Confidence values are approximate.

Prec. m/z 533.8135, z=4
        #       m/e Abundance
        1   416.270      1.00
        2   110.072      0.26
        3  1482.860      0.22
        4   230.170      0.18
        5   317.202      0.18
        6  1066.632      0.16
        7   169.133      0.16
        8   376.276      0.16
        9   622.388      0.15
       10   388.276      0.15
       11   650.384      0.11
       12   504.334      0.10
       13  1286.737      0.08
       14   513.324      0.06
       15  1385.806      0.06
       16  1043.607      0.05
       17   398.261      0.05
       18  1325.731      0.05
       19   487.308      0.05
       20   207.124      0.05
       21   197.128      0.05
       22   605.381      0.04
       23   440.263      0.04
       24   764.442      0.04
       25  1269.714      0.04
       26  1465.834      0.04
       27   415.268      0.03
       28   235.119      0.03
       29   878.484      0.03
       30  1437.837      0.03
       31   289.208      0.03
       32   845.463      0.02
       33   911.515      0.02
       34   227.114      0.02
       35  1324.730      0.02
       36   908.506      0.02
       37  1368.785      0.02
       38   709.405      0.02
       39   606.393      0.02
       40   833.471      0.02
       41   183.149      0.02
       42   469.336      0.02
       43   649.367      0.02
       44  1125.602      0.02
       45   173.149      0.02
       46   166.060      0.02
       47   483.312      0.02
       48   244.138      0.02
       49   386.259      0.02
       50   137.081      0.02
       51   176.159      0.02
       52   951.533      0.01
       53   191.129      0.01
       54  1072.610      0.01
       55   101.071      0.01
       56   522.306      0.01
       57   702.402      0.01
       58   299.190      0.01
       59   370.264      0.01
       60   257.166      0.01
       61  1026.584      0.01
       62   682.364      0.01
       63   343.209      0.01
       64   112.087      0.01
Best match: (tmt)-SVPHPVSRPLNNTQK(tmt) 0.99
Modifications: a TMT 6/10/11-plex tag on the N-terminus and a TMT 6/10/11-plex tag on K15 | Theoretical neutral mass: 2131.2268 Da | Explained intensity: 83% | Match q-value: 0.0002 | Protein match: Aurora kinase A (AURKA, O14965) | Species: Homo sapiens | Termini: one end was not made by the enzyme | Stretches of unproven order: S7-R8, P9-L10
Peak identities:
101.071  imm Q
110.072  imm H
112.087  imm R-NH3
169.133  int VP-CO
197.128  int VP
207.124  int PH-CO
230.170  intact tag
235.119  int PH
244.138  int SR
289.208  a1
317.202  b1
343.209  int VSR
376.276  y1
388.276  a2
398.261  b2-H2O
416.270  b2
440.263  int PVSR
487.308  y2-NH3
504.334  y2
513.324  b3
522.306  y7++
605.381  y3
622.388  a4
650.384  b4
702.402  y4-NH3
764.442  b12++
833.471  y5
1026.584  y7-NH3
1043.607  y7
1072.610  b8-NH3
1269.714  y9-NH3
1286.737  y9
1368.785  y10-NH3
1385.806  y10
1465.834  y11-NH3
1482.860  y11

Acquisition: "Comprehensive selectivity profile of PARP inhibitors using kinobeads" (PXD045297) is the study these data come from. The sample was taken from Homo sapiens. Digestion of the proteins employed trypsin.